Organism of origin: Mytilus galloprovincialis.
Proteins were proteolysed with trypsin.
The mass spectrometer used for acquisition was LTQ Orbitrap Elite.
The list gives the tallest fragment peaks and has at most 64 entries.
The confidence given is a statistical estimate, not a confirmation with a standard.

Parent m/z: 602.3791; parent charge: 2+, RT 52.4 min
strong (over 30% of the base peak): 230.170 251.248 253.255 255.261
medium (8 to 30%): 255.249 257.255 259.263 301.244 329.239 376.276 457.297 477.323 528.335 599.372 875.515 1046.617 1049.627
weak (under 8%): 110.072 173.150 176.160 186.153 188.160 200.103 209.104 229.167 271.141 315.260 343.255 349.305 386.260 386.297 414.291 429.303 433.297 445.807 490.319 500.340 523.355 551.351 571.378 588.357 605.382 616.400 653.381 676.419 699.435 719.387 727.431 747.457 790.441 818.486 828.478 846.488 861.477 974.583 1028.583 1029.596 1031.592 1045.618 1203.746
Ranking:
1) (tmt)-VGAAAQTK(tmt) - 0.99
PTMs: a TMT 6/10/11-plex tag on the N-terminus and a TMT 6/10/11-plex tag on K8
Formula: C47[13C]8H96N12[15N]2O15
Theoretical neutral mass: 1202.7389 Da
Precursor mass error: +4.0 ppm
Matched intensity: 37%
Cleavages seen: 7 of 7
Residues the ladder does not order: none
Assignments: 376.276 is y1; 477.323 is y2; 605.382 is y3; 676.419 is y4; 747.457 is y5; 818.486 is y6; 875.515 is y7; 329.239 is b1; 386.260 is b2; 457.297 is b3; 528.335 is b4; 599.372 is b5; 727.431 is b6; 828.478 is b7; 588.357 is y3-NH3; 301.244 is a1; 429.303 is a3; 500.340 is a4; 571.378 is a5; 699.435 is a6; 1203.746 is precursor; 200.103 is GAA internal; 271.141 is AAQ internal; 230.170 is tag ion